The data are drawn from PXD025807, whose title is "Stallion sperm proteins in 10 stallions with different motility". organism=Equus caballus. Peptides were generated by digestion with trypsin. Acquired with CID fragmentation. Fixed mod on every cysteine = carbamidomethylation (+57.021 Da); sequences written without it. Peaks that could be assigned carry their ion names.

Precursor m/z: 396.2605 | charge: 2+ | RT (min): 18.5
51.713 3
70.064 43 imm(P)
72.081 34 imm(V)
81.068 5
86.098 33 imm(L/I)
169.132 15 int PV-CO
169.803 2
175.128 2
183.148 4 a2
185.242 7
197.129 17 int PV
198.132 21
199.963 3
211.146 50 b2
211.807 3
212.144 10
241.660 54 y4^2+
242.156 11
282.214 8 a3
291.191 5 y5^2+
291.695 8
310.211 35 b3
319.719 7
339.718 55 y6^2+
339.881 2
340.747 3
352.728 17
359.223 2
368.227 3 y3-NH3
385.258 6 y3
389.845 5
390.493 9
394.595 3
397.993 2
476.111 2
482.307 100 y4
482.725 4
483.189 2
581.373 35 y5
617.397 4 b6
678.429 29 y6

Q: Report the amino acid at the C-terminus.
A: Arginine [R].

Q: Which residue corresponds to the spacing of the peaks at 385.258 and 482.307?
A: The spacing of 97.049 matches proline (P), whose residue mass is 97.053.

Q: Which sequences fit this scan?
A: LPVPPLR
Posterior probability: 95%

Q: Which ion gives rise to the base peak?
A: m/z 482.307 = y4; the last 4 residues (PPLR), charge 1+.

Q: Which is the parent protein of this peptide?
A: Carnitine O-acetyltransferase (CRAT, A0A9L0RUL7), residues 38 to 44.

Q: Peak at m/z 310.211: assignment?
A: m/z 310.211 = b3; the first 3 residues (LPV), charge 1+.